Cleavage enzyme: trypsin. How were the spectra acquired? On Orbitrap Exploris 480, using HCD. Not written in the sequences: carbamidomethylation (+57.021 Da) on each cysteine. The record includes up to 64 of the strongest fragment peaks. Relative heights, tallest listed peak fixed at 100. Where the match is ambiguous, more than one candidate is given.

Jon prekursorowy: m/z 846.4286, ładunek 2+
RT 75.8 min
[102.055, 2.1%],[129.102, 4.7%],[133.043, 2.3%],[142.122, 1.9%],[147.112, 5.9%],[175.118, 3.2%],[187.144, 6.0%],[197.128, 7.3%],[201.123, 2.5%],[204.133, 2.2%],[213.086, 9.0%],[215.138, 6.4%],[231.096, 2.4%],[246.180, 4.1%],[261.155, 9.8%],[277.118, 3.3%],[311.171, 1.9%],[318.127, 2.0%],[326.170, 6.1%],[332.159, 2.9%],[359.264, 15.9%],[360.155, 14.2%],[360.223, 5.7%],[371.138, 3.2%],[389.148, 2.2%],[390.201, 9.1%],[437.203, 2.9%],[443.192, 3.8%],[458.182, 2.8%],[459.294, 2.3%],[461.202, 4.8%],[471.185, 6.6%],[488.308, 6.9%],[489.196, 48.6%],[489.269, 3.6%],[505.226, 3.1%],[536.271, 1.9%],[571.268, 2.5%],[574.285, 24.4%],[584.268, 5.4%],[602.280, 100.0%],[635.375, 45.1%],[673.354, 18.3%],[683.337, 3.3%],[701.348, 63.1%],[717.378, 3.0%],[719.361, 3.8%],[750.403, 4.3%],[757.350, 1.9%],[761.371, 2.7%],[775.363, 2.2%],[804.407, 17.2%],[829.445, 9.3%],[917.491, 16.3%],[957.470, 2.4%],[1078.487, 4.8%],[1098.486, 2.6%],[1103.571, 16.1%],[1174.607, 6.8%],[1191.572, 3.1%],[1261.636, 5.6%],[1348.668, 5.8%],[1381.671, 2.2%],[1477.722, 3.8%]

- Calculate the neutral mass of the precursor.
  It comes to 1690.843 Da, via (m/z − 1.00728) × 2.

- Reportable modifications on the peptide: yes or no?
  Nope.

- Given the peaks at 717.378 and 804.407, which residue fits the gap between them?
  Spacing 87.029 -> serine (S), residue mass 87.032.

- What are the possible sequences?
  ITESSAWLSEEVVGGK (confident)

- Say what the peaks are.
  m/z 804.41: y8
m/z 917.49: y9
m/z 1103.57: y10
m/z 261.16: y3
m/z 197.13: b2-H2O
m/z 1174.61: y11
m/z 215.14: b2
m/z 326.17: b3-H2O
m/z 187.14: a2
m/z 147.11: y1
m/z 1348.67: y13
m/z 360.22: y4
m/z 1261.64: y12
m/z 129.10: y1-H2O
m/z 1477.72: y14
m/z 717.38: y7
m/z 571.27: b6-H2O
m/z 957.47: b9-H2O
m/z 459.29: y5
m/z 775.36: b7
m/z 204.13: y2
m/z 102.06: immonium E
m/z 318.13: internal-TES
m/z 757.35: b7-H2O

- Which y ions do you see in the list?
  y1, y2, y3, y4, y5, y7, y8, y9, y10, y11, y12, y13 and y14.

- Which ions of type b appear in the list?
  b2 and b7.

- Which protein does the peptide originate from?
  Universal stress protein UspE (BILFYP9_02972, A0A6N2VXF6, Bacteroides intestinalis), residues 61 to 76; number of other genes with the same peptide: 4.